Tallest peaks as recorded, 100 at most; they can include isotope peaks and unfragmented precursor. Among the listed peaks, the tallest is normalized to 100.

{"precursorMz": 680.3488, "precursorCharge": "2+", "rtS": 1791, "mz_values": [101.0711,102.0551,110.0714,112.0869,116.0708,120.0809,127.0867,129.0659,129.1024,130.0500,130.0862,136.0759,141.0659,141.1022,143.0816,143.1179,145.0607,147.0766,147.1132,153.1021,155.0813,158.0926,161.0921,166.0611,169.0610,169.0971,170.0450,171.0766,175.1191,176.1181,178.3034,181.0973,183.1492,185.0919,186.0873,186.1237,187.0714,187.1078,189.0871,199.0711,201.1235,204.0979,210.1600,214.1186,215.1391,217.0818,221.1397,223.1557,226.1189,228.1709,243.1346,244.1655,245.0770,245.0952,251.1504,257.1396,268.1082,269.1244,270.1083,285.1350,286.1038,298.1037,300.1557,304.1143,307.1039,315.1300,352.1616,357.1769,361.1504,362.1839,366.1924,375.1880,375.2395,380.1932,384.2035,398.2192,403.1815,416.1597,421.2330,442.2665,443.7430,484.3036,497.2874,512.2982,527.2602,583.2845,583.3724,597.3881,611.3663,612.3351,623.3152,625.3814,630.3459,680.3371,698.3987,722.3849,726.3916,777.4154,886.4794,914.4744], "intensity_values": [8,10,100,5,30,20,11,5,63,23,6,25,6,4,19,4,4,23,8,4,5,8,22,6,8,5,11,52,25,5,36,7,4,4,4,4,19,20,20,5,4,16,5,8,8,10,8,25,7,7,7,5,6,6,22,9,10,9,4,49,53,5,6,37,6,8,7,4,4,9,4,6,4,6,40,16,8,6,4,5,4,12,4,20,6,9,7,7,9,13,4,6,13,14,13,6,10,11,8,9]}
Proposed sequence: STDVKVFHIEGQ [very strong, 99%]
Modified residues: none
Chemical formula: C60H94N16O20
Monoisotopic mass: 1358.6830 Da
Intensity explained: 47%
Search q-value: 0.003
Neutral mass: 1358.683 Da
Termini: one end was not made by the enzyme
Residues whose order the peaks leave open: S1-T2, K5-V6, I9-E10
Assignments: 101.0711 -> Q immonium, 102.0551 -> E immonium, 110.0714 -> H immonium, 120.0809 -> F immonium, 129.0659 -> y1-18, 130.0500 -> y1-17, 147.0766 -> y1, 161.0921 -> a2, 171.0766 -> b2-18, 186.0873 -> y2-18, 187.0714 -> y2-17, 189.0871 -> b2, 204.0979 -> y2, 286.1038 -> b3-18, 300.1557 -> IEG internal, 304.1143 -> b3, 315.1300 -> y3-18, 362.1839 -> HIE-18 internal, 375.1880 -> a4, 375.2395 -> KVF internal, 380.1932 -> HIE internal, 384.2035 -> VFH internal, 398.2192 -> FHI internal, 403.1815 -> b4, 442.2665 -> DVKV internal, 497.2874 -> VFHI internal, 512.2982 -> KVFH internal, 527.2602 -> FHIE internal, 583.2845 -> y5, 612.3351 -> b6-18, 630.3459 -> b6, 777.4154 -> b7, 886.4794 -> a8, 914.4744 -> b8

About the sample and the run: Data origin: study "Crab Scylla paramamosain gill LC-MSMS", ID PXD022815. organism=Scylla paramamosain. Protease for the digest: trypsin. Spectra were acquired by HCD fragmentation; the instrument was Orbitrap Fusion Lumos.